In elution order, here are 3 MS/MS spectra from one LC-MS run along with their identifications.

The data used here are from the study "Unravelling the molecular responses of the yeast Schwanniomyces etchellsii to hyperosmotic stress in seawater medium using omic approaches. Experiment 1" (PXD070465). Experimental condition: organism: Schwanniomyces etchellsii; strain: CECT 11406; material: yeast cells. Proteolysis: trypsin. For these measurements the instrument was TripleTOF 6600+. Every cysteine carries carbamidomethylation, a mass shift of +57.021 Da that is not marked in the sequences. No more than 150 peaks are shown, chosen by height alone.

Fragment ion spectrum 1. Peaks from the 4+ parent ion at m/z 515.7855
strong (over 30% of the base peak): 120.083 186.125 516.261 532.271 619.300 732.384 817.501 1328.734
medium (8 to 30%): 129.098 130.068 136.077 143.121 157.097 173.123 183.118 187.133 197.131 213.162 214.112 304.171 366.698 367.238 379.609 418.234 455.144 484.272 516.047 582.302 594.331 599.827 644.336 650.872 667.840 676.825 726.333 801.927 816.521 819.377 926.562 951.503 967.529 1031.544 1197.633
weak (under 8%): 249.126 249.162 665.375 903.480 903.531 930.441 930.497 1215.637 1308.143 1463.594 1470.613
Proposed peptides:
* GRDKLNSPVFTLLSGQEAK 90%
Interpreted peaks:
| m/z | ion |
|---|---|
| 532.271 | y5+ |
| 619.300 | y6+ |
| 732.384 | y7+ |
| 366.698 | y7++ |
| 967.529 | b9+ |
| 484.272 | b9++ |
| 1215.637 | b11+ |
| 1328.734 | b12+ |
| 1197.633 | b11-H2O+ |
| 120.083 | imm(F) |

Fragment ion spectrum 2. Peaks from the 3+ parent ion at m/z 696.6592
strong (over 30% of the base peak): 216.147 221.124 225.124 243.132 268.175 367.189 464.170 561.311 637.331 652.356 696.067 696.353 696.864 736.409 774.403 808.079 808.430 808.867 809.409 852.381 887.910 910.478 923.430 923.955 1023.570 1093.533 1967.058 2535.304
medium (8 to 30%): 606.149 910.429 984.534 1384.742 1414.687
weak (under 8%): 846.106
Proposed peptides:
* ELAASSDSSFGYVDSIFHR 90%
Interpreted peaks:
| m/z | ion |
|---|---|
| 774.403 | y6+ |
| 1093.533 | y9+ |
| 1414.687 | y12+ |
| 808.867 | y14++ |
| 852.381 | y15++ |
| 887.910 | y16++ |
| 923.430 | y17++ |
| 243.132 | b2+ |
| 225.124 | b2-H2O+ |

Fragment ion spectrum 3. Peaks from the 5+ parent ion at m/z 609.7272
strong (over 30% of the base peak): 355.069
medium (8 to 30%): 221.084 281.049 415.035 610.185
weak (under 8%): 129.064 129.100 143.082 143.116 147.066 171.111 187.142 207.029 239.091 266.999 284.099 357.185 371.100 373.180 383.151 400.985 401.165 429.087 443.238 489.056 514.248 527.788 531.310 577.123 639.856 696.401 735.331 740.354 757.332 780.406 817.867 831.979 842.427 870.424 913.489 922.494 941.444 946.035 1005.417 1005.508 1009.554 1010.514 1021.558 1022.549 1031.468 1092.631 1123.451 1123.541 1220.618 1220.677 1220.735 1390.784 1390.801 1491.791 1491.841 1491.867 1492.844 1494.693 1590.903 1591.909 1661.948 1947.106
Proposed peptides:
* EGDVIPEVSTAGDIAVTLGEFEKLLEGKK 90%
Interpreted peaks:
| m/z | ion |
|---|---|
| 1220.677 | y10+ |
| 1390.801 | y12+ |
| 1491.841 | y13+ |
| 1590.903 | y14+ |
| 1661.948 | y15+ |
| 1947.106 | y18+ |
| 1009.554 | y19++ |
| 401.165 | b4+ |
| 514.248 | b5+ |
| 740.354 | b7+ |
| 383.151 | b4-H2O+ |
| 1492.844 | y13+ isotope |
| 1591.909 | y14+ isotope |